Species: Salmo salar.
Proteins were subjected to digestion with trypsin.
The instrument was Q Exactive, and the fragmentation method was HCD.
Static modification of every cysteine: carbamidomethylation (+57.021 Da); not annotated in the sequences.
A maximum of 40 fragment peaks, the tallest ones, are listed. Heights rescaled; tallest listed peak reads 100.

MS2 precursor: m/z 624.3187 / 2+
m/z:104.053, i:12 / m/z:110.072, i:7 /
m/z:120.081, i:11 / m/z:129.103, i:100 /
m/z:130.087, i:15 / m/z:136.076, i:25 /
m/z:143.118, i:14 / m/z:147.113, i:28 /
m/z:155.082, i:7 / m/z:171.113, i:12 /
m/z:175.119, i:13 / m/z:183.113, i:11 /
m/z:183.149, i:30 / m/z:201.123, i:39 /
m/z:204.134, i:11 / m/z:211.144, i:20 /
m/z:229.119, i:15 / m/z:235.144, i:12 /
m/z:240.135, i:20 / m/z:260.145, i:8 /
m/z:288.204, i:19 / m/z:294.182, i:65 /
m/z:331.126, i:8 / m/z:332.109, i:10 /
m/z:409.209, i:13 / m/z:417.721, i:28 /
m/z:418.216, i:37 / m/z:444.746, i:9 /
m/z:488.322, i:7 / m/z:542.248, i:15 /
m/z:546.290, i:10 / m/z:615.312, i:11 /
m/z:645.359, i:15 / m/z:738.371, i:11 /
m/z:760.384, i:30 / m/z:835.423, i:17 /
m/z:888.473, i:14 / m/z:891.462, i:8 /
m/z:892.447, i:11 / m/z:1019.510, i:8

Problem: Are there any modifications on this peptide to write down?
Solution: No, none.

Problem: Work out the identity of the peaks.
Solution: 175.119 y1 +R; 288.204 y2 +L; 546.290 y4 +EE; 645.359 y5 +V; 760.384 y6 +D; 888.473 y7 +K; 444.746 y7++; 229.119 b2 +EV; 201.123 a2; 615.312 parent-H2O++; 104.053 imm(M)

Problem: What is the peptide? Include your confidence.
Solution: EVMKDVEELR
How sure: high